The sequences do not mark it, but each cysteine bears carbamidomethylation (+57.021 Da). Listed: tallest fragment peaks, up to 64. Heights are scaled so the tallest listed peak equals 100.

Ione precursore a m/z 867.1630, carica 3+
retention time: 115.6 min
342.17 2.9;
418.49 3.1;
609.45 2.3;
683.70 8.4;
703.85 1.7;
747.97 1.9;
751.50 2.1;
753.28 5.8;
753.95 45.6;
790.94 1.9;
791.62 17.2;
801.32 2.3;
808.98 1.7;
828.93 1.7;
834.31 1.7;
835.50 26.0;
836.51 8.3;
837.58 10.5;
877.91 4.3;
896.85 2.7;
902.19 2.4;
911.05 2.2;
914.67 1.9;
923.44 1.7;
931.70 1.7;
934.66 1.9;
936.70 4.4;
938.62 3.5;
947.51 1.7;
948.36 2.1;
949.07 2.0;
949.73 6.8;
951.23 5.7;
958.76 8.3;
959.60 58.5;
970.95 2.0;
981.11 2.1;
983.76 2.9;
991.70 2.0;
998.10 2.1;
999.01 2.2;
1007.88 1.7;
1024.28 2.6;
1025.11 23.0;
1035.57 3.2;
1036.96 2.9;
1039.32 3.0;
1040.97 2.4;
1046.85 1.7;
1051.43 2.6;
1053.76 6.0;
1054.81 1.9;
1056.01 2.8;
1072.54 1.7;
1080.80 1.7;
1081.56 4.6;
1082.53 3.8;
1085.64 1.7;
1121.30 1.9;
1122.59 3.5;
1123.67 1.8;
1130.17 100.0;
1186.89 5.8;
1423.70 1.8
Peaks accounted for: y5 = 609.45 | y7 = 835.50 | y9 = 1035.57 | y10 = 1122.59 | y18(2+) = 958.76 | y19(3+) = 683.70 | y20(2+) = 1081.56 | y22(3+) = 791.62 | b3 = 342.17 | b23(3+) = 837.58 | y7 M+1 = 836.51 | y10 M+1 = 1123.67
Top hit: DILPIMPLGSAKQLSSLPELLHRA
How sure: 90%
Mods: none
Elemental formula: C117H199N31O33S
Calculated mass: 2598.4567 Da
Precursor mass error: +4.0 ppm
Measured neutral mass: 2598.467 Da
Residues the ladder does not order: D1-I2, P7-L14, S16-L17, P18-E19, L20-R23

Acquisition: The sample analysed here came from Schizosaccharomyces pombe OY26. Sample conditions: strain: oy26; material: whole cell lysate; extract: in-gel digest with AspN. For digestion, Asp-N was used. The measurements used LTQ Orbitrap Elite as the mass spectrometer and CID for fragmentation. Fragment m/z values are accurate only to about 0.5.